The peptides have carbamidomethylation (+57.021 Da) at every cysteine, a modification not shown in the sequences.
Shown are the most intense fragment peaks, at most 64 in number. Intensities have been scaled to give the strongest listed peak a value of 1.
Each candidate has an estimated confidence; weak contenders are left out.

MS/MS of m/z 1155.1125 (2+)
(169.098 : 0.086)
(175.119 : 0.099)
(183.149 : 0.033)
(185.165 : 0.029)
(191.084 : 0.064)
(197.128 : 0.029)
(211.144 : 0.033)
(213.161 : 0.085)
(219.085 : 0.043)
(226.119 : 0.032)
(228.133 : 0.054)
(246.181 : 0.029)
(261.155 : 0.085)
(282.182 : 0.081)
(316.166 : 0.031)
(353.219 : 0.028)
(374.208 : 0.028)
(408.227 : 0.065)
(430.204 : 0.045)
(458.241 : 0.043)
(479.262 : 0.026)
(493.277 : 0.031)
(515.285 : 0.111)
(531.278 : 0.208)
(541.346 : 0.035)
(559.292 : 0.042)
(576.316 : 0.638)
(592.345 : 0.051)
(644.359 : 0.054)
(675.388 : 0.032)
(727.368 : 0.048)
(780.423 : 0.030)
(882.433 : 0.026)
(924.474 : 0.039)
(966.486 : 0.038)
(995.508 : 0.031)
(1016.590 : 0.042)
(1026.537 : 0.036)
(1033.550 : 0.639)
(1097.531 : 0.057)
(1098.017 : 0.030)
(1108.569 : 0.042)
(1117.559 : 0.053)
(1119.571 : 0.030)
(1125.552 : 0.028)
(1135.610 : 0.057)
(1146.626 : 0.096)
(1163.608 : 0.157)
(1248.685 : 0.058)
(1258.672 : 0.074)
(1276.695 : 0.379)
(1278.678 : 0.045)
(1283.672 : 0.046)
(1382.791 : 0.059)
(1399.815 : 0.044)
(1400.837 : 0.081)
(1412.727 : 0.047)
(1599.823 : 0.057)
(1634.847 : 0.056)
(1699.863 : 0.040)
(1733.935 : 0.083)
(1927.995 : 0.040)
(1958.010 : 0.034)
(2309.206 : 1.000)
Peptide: APLAGTVTSVEHIPGGFVPAFNK (prob. 99%)
Modifications: none
Chemical formula: C107H165N27O30
Precursor error: -4.8 ppm
Share of listed intensity explained: 52%
Bond coverage: 13 of 22
Protein's organism: Streptomyces rimosus
Observed mass: 2308.210 Da
Order not fixed by the main ion series: A1-P2, G5-V7, T8-V10, P14-F17, N22-K23
Fragment assignments:
y2 261.16
y3 408.23
y4 479.26
y5 576.32
y6 675.39
y10 1033.55
y11 1146.63
y12 1283.67
y13 1412.73
y16 1699.86
b2 169.10
b3 282.18
b4 353.22
b11 1026.54
b12 1163.61
b13 1276.70
b17 1634.85
b18 1733.94
y5-NH3 559.29
b6-H2O 493.28
b7-H2O 592.35
b9-H2O 780.42
b13-H2O 1258.67
a12 1135.61
internal-PL-CO 183.15
internal-VP 197.13
internal-PL 211.14
internal-PAF 316.17
internal-PGGFV 458.24

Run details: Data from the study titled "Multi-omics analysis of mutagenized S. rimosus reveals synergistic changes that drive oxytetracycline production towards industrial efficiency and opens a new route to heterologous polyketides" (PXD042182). The biological material was derived from Streptomyces rimosus subsp. rimosus. Sample conditions: material: cells. The protease here was trypsin. Which instrument? Q Exactive HF. Where isotope peaks gave a fragment's charge, it was converted to its singly charged m/z.